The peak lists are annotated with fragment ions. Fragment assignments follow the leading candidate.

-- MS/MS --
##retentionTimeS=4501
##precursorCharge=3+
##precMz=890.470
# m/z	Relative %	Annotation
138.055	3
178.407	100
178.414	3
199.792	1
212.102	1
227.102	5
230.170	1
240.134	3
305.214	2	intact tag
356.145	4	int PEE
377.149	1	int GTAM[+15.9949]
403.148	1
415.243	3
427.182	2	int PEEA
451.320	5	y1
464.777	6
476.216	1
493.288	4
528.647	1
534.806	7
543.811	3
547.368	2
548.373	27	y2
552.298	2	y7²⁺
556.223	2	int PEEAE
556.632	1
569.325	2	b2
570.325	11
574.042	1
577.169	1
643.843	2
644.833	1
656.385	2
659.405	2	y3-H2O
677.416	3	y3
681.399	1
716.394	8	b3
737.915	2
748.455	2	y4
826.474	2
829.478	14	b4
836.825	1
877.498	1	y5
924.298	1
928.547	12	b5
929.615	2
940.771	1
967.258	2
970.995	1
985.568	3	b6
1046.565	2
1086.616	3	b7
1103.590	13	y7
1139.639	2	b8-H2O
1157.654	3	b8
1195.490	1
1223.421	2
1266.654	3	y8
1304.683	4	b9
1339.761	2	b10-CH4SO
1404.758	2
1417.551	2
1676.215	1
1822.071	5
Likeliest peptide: [+304.2071]-TYFIVGTAM[+15.9949]VYPEEAEPK[+304.2071], probability 99%
Chemical formula: C111[13C]14H191N21[15N]4O36S
Monoisotopic mass: 2668.3955 Da
Share of listed intensity explained: 39%
Cleavages seen: 15 of 17
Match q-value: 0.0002
Neutral mass: 2668.388 Da
Termini: one end was not made by the enzyme
Stretches of unproven order: T1-Y2, P12-E13

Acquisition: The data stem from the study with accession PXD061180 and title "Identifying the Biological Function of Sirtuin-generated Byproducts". Organism(s): Homo sapiens. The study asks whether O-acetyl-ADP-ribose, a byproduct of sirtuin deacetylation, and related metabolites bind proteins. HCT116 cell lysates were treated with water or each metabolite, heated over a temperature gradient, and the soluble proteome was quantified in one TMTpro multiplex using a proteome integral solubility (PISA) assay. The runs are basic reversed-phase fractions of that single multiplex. Recorded for this sample: strain: HCT116; material: cell lysate; extract: soluble fraction after 48-58 °C heat gradient; multiplexed treatments: water control, O-acetyl-ADP-ribose, ADP-ribose, nicotinamide, NAD, AMP (1 mM each). Proteolysis: trypsin. Fragmentation by HCD; spectra measured on Orbitrap Fusion Lumos.